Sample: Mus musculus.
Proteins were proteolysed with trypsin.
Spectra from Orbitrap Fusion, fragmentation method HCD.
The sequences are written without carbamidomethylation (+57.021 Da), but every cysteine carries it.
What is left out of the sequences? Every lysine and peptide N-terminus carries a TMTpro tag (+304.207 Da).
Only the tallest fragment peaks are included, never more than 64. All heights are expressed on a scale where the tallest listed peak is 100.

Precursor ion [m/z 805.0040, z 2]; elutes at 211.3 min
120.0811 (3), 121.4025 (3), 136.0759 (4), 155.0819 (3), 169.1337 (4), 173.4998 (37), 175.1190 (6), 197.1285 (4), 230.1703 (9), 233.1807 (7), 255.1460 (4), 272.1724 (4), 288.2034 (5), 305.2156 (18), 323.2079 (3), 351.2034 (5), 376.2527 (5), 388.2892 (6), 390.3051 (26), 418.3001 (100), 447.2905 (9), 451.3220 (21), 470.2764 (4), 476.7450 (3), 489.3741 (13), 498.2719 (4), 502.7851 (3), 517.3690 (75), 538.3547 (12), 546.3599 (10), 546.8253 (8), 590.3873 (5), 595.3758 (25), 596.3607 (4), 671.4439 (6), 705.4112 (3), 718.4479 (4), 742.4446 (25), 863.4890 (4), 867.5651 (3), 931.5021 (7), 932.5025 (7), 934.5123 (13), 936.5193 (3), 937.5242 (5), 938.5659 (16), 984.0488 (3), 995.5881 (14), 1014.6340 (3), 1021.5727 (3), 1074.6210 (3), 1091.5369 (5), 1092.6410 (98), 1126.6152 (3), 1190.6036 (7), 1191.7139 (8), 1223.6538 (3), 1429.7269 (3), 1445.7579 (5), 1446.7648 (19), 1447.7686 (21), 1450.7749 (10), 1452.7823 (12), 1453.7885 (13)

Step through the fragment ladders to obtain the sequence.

The neutral mass calculated from the precursor m/z 805.0040 and charge 2+ is 1607.993 Da.

y-ion series, C-terminus onward, starting at 19.018 (water plus a proton):
y1 451.3220: +432.3042 = K(+304.21)
y2 538.3547: +87.0327 = S
y3 595.3758: +57.0211 = G
y4 742.4446: +147.0688 = F
y6 938.5659: +196.1213 = possibly P + V (order not shown)
y7 995.5881: +57.0222 = G
y8 1092.6410: +97.0529 = P
y9 1191.7139: +99.0729 = V
Difference between MH+ and the last y ion: 417.29 = L/I with the terminal +304.21

b fragments, read from the N-terminus, starting with one proton (1.007):
b1 418.3001: +417.2928 = L/I with the terminal +304.21
b2 517.3690: +99.0689 = V
b4 671.4439: +154.0749 = possibly G + P (order not shown)
b6 867.5651: +196.1212 = possibly P + V (order not shown)
b7 1014.6340: +147.0689 = F
Last b -> MH+ - H2O (whole peptide): 576.36 = a gap, not read here

Result: LVPG<196.1212>FGSK, incomplete where a mass is shown. Any L could be I.

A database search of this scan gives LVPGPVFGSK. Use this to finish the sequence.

196.1212: PV, 196.121 by calculation
Its calculated mass is 1607.990 Da, and the precursor gives 1607.993.

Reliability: 99%
Peak assignments:
| m/z | ion |
|---|---|
| 451.3220 | y1 |
| 538.3547 | y2 |
| 595.3758 | y3 |
| 742.4446 | y4 |
| 938.5659 | y6 |
| 995.5881 | y7 |
| 1092.6410 | y8 |
| 546.8253 | y8(2+) |
| 1191.7139 | y9 |
| 596.3607 | y9(2+) |
| 418.3001 | b1 |
| 517.3690 | b2 |
| 671.4439 | b4 |
| 867.5651 | b6 |
| 1014.6340 | b7 |
| 1074.6210 | y8-H2O |
| 390.3051 | a1 |
| 489.3741 | a2 |
| 155.0819 | PG internal |
| 169.1337 | VP-CO internal |
| 197.1285 | VP internal |
| 351.2034 | VPGP internal |
| 498.2719 | PGPVF internal |
| 120.0811 | imm. F |
| 305.2156 | tag ion |